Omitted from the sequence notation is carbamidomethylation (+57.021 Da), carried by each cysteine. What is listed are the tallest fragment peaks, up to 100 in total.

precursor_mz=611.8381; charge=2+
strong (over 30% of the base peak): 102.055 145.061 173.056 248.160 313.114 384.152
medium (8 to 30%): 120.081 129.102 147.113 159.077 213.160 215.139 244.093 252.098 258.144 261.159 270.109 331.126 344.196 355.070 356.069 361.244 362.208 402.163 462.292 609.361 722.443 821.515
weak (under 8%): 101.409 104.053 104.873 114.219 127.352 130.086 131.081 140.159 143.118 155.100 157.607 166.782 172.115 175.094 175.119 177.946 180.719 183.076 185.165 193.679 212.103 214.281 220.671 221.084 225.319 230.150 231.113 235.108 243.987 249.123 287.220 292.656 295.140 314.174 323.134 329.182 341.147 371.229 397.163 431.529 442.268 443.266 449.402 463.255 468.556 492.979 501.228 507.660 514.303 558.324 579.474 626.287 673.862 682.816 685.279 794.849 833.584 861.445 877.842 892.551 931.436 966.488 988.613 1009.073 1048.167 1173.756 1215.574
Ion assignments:
147.113,y1
248.160,y2
361.244,y3
462.292,y4
609.361,y5
722.443,y6
821.515,y7
892.551,y8
173.056,b1
244.093,b2
331.126,b3
402.163,b4
501.228,b5
129.102,y1-H2O
130.086,y1-NH3
230.150,y2-H2O
313.114,b3-H2O
384.152,b4-H2O
145.061,a1
131.081,AS-CO internal
159.077,AS internal
185.165,VL-CO internal
213.160,VL internal
215.139,TI internal
231.113,FT-H2O internal
249.123,FT internal
258.144,SAV internal
261.159,LF internal
329.182,ASAV internal
344.196,LFT-H2O internal
362.208,LFT internal
371.229,SAVL internal
463.255,FTIT internal
102.055,E immonium
120.081,F immonium
Interpretation: (+43.01)-EASAVLFTITK
Reliability: 99%
PTMs: carbamylation on the N-terminus; Molecular formula: C55H91N13O18; Calculated monoisotopic mass: 1221.6605 Da; Bonds covered: 10 of 10

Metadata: The material is from Homo sapiens. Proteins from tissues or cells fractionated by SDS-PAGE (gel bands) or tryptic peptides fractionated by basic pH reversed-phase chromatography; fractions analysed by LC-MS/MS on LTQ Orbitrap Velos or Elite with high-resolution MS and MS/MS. Sample conditions: clinical group: histologically normal; time: adult; material: CD4+ T cells; extract: basic reversed-phase peptide fractionation; method: basic reversed-phase fractionation, LTQ Orbitrap Velos; fraction: 18. The protease here was trypsin. Fragmentation mode: HCD.